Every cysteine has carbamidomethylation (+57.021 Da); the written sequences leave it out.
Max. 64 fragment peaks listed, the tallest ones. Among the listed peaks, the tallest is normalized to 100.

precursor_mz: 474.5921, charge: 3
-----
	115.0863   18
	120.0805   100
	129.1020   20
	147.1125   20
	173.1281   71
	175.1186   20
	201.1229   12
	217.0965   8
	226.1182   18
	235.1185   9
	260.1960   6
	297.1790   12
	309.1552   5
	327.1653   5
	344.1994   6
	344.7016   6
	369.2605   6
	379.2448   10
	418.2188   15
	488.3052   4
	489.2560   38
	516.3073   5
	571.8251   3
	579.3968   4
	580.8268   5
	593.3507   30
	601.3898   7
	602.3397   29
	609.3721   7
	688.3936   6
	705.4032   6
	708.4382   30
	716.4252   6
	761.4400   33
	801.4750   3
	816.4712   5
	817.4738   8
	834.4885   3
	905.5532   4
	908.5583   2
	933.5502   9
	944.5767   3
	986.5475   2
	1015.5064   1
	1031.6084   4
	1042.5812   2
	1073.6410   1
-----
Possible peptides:
  FNESSQKLDLLK	high
Mods: none; Monoisotopic mass: 1420.7562 Da; Intensity explained: 28%; Protein's organism: Homo sapiens; Precursor neutral mass: 1420.754 Da
Peak assignments: 147.1125 = y1 | 260.1960 = y2 | 488.3052 = y4 | 601.3898 = y5 | 944.5767 = y8 | 1031.6084 = y9 | 516.3073 = y9++ | 580.8268 = y10++ | 129.1020 = y1-H2O | 571.8251 = y10-H2O++ | 120.0805 = imm. F

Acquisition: The sample comes from Homo sapiens. For digestion, trypsin was used. Tandem mass spectra were obtained by HCD.